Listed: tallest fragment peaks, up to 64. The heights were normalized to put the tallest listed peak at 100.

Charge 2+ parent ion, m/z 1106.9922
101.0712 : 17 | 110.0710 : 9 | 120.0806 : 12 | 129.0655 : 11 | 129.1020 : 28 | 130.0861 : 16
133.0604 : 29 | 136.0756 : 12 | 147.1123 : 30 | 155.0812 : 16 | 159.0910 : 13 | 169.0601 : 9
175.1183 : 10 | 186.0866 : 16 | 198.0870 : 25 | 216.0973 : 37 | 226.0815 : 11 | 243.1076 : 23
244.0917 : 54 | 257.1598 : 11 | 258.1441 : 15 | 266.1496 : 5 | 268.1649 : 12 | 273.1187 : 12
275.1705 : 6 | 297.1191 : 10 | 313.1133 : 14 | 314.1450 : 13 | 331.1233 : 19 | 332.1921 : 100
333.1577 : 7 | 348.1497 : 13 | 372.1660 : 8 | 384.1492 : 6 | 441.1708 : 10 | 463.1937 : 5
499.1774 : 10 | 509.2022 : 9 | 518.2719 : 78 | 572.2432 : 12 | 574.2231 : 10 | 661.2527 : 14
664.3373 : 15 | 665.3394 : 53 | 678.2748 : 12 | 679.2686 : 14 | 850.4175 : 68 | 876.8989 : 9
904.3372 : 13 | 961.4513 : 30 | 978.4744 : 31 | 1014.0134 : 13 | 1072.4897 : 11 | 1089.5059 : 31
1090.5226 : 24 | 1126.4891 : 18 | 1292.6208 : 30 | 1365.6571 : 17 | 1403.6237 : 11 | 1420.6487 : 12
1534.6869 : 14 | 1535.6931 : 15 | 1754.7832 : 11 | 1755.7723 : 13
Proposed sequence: N(deam)QSQGYNQWQQGQFWGQK, likely; else NQ(deam)SQGYNQWQQGQFWGQK, long shot
Same sequence; the site is what is uncertain.
Protein match: Heterogeneous nuclear ribonucleoprotein U (HNRNPU, Q00839)
Position in protein: 797-814
Organism: Homo sapiens
Measured neutral mass: 2211.970 Da
Peak assignments for the leading candidate: {"147.1123": "y1+ +K", "275.1705": "y2+ +Q", "332.1921": "y3+ +G", "518.2719": "y4+ +W", "665.3394": "y5+ +F", "850.4175": "y7+ +GQ", "978.4744": "y8+ +Q", "1292.6208": "y10+ +WQ", "1754.7832": "y14+", "244.0917": "b2+ +N(deam)Q", "331.1233": "b3+ +S", "679.2686": "b6+ +QGY", "129.1020": "y1-H2O+", "130.0861": "y1-NH3+", "257.1598": "y2-H2O+", "258.1441": "y2-NH3+", "961.4513": "y8-NH3+", "1089.5059": "y9-NH3+", "226.0815": "b2-H2O+", "313.1133": "b3-H2O+", "441.1708": "b4-H2O+", "499.1774": "b5-NH3+", "661.2527": "b6-H2O+", "904.3372": "b8-NH3+", "216.0973": "a2+", "186.0866": "int. QG", "243.1076": "int. NQ", "273.1187": "int. SQG", "314.1450": "int. QQG", "372.1660": "int. WGQ", "463.1937": "int. QGYN", "101.0712": "immonium Q", "120.0806": "immonium F", "136.0756": "immonium Y", "159.0910": "immonium W", "1755.7723": "y14+ isotope"}

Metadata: Source organism: Homo sapiens. Sample conditions: run type: fraction series; strain: HCCLM3; material: cells; health: hepatocellular carcinoma; method: Q Exactive, data-dependent LC-MS/MS. The method of fragmentation was HCD.